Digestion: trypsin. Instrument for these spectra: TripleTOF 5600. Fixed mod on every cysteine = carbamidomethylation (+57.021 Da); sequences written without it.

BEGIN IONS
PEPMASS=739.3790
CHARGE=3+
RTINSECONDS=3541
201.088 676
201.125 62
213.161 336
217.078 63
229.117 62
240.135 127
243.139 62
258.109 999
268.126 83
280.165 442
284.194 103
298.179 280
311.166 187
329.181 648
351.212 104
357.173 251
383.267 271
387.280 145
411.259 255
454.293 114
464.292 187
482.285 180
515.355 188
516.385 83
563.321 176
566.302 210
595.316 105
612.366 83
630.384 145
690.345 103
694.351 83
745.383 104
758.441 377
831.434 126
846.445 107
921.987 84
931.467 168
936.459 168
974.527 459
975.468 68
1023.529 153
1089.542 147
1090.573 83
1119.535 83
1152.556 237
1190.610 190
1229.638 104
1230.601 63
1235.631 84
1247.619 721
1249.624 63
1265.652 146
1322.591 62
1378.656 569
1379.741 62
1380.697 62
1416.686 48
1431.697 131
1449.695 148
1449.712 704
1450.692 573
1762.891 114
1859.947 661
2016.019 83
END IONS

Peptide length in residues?
Residue count: 21.

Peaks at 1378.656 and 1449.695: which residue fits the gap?
The spacing comes out at 71.039. That corresponds to alanine (A), residue mass 71.037.

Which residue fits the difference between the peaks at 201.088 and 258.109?
gap=57.021; residue=glycine (G); residue mass=57.021

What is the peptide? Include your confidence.
- AEGVPTVIAMGTDTDQDVLRK, 99%

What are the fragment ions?
630.384 y_5 | 758.441 y_6 | 974.527 y_8 | 1089.542 y_9 | 1190.610 y_10 | 1247.619 y_11 | 1378.656 y_12 | 1449.695 y_13 | 831.434 y_15²⁺ | 1762.891 y_16 | 1859.947 y_17 | 2016.019 y_19 | 201.088 b_2 | 258.109 b_3 | 357.173 b_4 | 1230.601 y_11-NH3 | 1431.697 y_13-H2O | 329.181 a_4 | 201.125 internal TV | 213.161 internal VI | 284.194 internal VIA | 411.259 internal PTVI

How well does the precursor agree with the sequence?
Calc. m/z 739.3791, error -0.1 ppm.

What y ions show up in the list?
y5, y6, y8, y9, y10, y11, y12, y13, y15, y16, y17 and y19.

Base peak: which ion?
The ion observed at m/z 258.109 is b_3. It represents the first 3 residues (AEG), charge 1+.